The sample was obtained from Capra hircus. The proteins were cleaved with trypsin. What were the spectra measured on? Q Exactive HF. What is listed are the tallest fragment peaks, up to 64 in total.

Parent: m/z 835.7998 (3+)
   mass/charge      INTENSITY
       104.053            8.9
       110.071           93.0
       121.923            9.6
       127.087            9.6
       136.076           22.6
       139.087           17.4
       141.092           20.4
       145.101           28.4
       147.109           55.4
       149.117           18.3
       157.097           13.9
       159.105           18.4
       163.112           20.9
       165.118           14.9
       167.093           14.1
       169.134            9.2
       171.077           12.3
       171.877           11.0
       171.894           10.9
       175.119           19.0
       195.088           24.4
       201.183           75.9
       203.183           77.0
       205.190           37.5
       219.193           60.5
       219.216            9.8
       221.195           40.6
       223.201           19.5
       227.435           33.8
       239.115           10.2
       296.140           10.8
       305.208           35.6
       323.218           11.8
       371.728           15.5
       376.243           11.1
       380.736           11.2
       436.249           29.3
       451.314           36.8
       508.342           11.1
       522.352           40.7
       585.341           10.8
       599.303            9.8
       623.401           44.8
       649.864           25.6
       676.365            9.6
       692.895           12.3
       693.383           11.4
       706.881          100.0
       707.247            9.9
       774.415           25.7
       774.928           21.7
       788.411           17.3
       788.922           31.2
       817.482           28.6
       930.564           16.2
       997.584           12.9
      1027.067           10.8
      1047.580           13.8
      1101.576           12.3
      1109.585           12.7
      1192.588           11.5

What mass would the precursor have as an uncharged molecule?
2504.378 Da, i.e. (m/z − 1.00728) × 3.

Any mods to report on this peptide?
Yes, report an iTRAQ 8-plex tag on the N-terminus, an iTRAQ 8-plex tag on K2 and an iTRAQ 8-plex tag on K14.

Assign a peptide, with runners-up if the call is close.
[iTRAQ8plex]-MK[iTRAQ8plex]ETAENYLGHTAK[iTRAQ8plex]
Confidence: 99%
Runners-up: nothing close

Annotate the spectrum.
immonium M = 104.053; immonium H = 110.071; immonium Y = 136.076; whole tag = 305.208; y4-H2O++ = 371.728; y4++ = 380.736; b1+ = 436.249; y1+ = 451.314; y2+ = 522.352; b5++ = 585.341; y3+ = 623.401; b6++ = 649.864; b7++ = 706.881; b8++ = 788.411; y5+ = 817.482; y6+ = 930.564; b3+ = 997.584; y13-NH3++ = 1027.067

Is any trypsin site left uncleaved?
Missed after K2; count 1.

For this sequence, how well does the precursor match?
That is an error of -2.0 ppm, since the calculated m/z is 835.8015.

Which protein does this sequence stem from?
Stress-70 protein, mitochondrial (HSPA9, A0A452FBM2), residues 174 to 187 (other genes whose proteins hold it: 1).

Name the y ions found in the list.
y1, y2, y3, y4, y5 and y6.